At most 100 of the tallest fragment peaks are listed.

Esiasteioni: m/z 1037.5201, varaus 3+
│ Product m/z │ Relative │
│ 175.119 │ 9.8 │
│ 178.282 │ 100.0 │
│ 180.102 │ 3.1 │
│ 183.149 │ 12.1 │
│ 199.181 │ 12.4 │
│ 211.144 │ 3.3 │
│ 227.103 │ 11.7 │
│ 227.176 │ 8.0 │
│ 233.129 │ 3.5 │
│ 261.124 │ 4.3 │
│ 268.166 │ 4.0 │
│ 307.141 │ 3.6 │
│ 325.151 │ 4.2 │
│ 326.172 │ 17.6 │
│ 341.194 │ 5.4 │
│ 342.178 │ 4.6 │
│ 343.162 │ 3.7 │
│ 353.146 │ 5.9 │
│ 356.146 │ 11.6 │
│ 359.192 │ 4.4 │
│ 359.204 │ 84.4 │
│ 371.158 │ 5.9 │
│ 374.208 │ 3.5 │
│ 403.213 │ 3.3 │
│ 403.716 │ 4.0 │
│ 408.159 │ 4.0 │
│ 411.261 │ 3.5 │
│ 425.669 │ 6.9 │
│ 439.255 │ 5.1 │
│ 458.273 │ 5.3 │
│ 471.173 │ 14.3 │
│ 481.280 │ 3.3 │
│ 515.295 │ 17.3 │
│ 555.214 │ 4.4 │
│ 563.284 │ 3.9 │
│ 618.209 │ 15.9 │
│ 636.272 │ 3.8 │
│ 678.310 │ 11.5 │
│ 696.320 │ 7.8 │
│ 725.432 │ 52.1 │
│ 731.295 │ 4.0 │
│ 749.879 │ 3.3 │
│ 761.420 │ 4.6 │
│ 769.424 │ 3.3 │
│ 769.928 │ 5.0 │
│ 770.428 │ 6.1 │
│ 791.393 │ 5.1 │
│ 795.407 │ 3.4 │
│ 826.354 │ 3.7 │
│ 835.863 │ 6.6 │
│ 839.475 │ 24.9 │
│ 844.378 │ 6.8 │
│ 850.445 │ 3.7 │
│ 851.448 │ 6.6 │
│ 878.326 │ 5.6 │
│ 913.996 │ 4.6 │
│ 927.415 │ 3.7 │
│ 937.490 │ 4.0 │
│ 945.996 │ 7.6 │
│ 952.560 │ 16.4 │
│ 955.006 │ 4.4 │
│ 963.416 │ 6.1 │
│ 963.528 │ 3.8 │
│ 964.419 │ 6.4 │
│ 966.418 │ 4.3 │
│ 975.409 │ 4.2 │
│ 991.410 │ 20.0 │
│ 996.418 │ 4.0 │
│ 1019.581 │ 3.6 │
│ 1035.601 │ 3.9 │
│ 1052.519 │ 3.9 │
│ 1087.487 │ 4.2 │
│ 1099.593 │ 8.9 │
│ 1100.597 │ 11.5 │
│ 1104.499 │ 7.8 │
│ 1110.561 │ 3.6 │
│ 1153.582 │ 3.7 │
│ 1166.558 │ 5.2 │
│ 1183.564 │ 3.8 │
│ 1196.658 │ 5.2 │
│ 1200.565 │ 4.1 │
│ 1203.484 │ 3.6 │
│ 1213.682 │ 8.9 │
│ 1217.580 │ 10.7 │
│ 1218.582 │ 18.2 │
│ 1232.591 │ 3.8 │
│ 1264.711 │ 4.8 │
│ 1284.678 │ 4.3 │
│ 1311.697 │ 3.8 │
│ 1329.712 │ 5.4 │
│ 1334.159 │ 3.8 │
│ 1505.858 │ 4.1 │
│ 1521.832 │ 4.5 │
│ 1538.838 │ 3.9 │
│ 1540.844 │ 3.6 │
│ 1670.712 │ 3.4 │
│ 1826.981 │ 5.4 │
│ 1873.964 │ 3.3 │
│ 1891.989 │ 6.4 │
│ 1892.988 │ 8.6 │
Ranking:
  ILPEEDMPYMPDGTPIDIMLNPLGVPSR (0.90)
Modified residues: none; Chemical formula: C138H220N32O43S3; Precursor error: +6.8 ppm; Explained intensity: 38%; Backbone bonds with an ion: 10 of 27; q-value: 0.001; Residues the ladder does not order: P3-M10, P11-T14, P15-M19, P22-L23, P26-S27
Fragment ions:
y1: 175.119
a2: 199.181
b2: 227.176
PLG internal: 268.166
PID internal: 326.172
y3-H2O: 341.194
y3-NH3: 342.178
PEE internal: 356.146
y3: 359.204
PDGT internal: 371.158
PIDI internal: 439.255
y4: 458.273
PEED internal: 471.173
y5: 515.295
y7: 725.432
y14++: 761.420
y8: 839.475
y18-H2O++: 937.490
y9: 952.560
y18: 1891.989
y18 iso1: 1892.988

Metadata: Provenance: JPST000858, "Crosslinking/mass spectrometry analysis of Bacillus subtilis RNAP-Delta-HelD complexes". Crosslinking mass spectrometry was used to probe how binding of the delta subunit and HelD reshapes Bacillus subtilis RNA polymerase. RNAP purified from a helD/rpoE deletion strain was assembled alone, with delta, with HelD, or with both. Each complex was crosslinked with sulfo-SDA and analysed unfractionated and as size-exclusion fractions enriched for crosslinked peptides. Sample conditions: organism: Bacillus subtilis; material: purified RNA polymerase complex; genotype: RNAP from helD and rpoE (delta) deletion strain; treatment: delta and HelD added; extract: SEC-enriched crosslinked peptides; fraction: SEC fraction 5. Digestion protease: trypsin. Acquired on Orbitrap Fusion Lumos.